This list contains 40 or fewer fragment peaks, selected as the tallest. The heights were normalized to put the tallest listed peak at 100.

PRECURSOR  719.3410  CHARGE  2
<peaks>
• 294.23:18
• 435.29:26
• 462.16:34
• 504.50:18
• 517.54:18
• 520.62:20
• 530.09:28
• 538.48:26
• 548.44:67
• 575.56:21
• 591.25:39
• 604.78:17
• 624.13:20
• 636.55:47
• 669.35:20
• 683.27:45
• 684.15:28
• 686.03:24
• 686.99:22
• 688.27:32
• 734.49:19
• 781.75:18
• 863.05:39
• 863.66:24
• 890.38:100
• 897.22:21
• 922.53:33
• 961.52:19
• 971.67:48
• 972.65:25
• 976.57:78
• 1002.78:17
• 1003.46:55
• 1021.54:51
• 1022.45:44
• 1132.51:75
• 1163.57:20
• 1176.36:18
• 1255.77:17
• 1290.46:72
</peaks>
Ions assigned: y4 = 435.29; y5 +I = 548.44; y7 +GE = 734.49; y8 +E = 863.05; y9 +L = 976.57; b4 = 462.16; b8 = 890.38; b9 +I = 1003.46; b10 +E = 1132.51; b12 +SA = 1290.46; y5-H2O = 530.09
Sequence: GQYILEGEIESAE (confidence 99%)
Monoisotopic mass: 1436.6671 Da
Share of listed intensity explained: 43%
Backbone bonds with an ion: 7 of 12
Observed mass: 1436.667 Da
Termini: one end was not made by the enzyme
Order taken from the database: G1-I4, G7-E8, S11-A12

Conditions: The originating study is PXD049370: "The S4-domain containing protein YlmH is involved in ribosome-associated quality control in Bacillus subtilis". Sample from Bacillus subtilis subsp. subtilis str. 168. FLAG-tagged protein pulled down with anti-FLAG M2 beads from LB-grown cells, SDS-PAGE, in-gel trypsin digestion, C18 cleanup; Easy-nLC 1200, 50 cm C18 column, 60 min gradient, Q Exactive Plus, HCD, label-free. Experimental condition: strain: 168; material: cells; medium: LB; extract: anti-FLAG affinity pull-down, in-gel tryptic digest. Proteolysis was carried out with trypsin. MS instrument: Q Exactive Plus. Fragment tolerance: 0.5 m/z.